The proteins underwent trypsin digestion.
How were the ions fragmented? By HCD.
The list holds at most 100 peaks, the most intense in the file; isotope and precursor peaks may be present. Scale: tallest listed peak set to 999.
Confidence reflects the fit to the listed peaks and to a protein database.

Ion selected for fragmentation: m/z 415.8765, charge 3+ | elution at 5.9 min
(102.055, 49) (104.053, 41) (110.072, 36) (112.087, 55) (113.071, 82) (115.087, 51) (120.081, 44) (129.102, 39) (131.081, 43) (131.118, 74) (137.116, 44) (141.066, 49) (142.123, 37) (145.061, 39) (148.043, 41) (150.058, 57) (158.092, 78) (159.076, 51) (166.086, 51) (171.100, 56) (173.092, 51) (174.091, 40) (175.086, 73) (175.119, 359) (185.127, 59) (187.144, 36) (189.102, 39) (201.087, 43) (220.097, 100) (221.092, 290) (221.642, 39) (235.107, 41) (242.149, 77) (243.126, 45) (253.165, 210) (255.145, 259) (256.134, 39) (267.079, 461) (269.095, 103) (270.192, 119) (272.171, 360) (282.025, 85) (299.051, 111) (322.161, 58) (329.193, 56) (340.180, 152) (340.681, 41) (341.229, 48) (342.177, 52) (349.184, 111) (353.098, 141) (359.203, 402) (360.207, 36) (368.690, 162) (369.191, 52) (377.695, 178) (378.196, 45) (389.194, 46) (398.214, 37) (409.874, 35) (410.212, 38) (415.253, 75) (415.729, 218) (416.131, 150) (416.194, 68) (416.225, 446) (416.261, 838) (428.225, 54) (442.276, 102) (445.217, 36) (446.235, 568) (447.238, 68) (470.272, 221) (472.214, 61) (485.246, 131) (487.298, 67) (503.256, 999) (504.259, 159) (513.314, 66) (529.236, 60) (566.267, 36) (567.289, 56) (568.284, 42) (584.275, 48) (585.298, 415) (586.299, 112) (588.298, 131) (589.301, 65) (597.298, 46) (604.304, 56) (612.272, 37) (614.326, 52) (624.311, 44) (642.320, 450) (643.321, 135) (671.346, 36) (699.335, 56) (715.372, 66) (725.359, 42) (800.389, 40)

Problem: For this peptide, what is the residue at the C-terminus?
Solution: Arginine (R)

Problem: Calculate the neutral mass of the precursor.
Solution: It comes to 1244.608 Da, via (m/z − 1.00728) × 3.

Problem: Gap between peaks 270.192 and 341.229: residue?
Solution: The spacing of 71.037 matches alanine (A), whose residue mass is 71.037.

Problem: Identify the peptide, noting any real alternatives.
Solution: IRAEN[+0.9840]GTGSSPR
Posterior probability: 99%
Alternatives: none found

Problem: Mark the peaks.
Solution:
* 102.055 = immonium E
* 112.087 = immonium R-NH3
* 131.081 = internal-GT-CO
* 141.066 = internal-GT-H2O
* 145.061 = internal-GS
* 158.092 = y1-NH3
* 159.076 = internal-GT
* 171.100 = y3-H2O^2+
* 173.092 = internal-AE-CO
* 175.119 = y1
* 201.087 = internal-AE
* 243.126 = y5-H2O^2+
* 253.165 = b2-NH3
* 255.145 = y2-NH3
* 270.192 = b2
* 272.171 = y2
* 322.161 = y7-H2O^2+
* 341.229 = b3
* 342.177 = y3-NH3
* 359.203 = y3
* 360.207 = y3 13C
* 409.874 = parent-H2O^3+
* 428.225 = y4-H2O
* 442.276 = a4
* 446.235 = y4
* 447.238 = y4 13C
* 470.272 = b4
* 472.214 = internal-RAEN[+0.9840]
* 485.246 = y5-H2O
* 503.256 = y5
* 504.259 = y5 13C
* 567.289 = b5-H2O
* 585.298 = b5
* 586.299 = b5 13C
* 604.304 = y6
* 614.326 = a6
* 624.311 = b6-H2O
* 642.320 = b6
* 643.321 = b6 13C
* 725.359 = b7-H2O
* 800.389 = b8

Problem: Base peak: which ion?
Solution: The m/z 503.256 peak is y5, meaning the last 5 residues (GSSPR), charge 1+.

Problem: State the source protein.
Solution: Exosome complex component RRP46 (EXOSC5, Q9NQT4), residues 11 to 22.